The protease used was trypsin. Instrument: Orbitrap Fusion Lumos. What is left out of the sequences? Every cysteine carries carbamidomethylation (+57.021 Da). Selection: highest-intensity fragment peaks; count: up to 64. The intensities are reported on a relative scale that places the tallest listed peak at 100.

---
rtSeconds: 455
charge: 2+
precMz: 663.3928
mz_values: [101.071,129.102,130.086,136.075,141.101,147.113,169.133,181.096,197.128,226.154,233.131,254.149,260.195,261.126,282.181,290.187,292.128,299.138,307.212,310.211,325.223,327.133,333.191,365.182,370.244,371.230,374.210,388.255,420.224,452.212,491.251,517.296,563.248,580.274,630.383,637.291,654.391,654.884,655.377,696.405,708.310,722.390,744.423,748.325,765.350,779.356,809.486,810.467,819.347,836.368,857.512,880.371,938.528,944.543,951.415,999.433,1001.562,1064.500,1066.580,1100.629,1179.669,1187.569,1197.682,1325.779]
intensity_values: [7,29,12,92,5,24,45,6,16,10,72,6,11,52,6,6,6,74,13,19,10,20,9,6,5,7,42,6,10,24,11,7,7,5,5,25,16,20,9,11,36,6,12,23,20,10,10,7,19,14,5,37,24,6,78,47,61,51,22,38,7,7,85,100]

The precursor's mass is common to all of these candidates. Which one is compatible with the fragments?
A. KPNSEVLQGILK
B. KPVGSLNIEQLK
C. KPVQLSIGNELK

KPVGSLNIEQLK (B). Matching b and y ions: 7 for A, 18 for B and 9 for C.

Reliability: 99%
Interpreted peaks: 147.113 (y1+), 260.195 (y2+), 388.255 (y3+), 517.296 (y4+), 630.383 (y5+), 744.423 (y6+), 857.512 (y7+), 944.543 (y8+), 1001.562 (y9+), 1100.629 (y10+), 1197.682 (y11+), 226.154 (b2+), 325.223 (b3+), 696.405 (b7+), 809.486 (b8+), 938.528 (b9+), 1066.580 (b10+), 1179.669 (b11+), 129.102 (y1-H2O+), 130.086 (y1-NH3+), 370.244 (y3-H2O+), 371.230 (y3-NH3+), 307.212 (b3-H2O+), 654.391 (precursor-H2O++), 654.884 (precursor-NH3++), 1325.779 (precursor+), 254.149 (PVG internal), 101.071 (immonium Q)
Further peaks fit a co-eluting peptide: YYYQGCASWK (2+, m/z 663.29): 327.133 (b2+), 333.191 (y2+), 420.224 (y3+), 708.310 (y6+), 836.368 (y7+), 999.433 (y8+)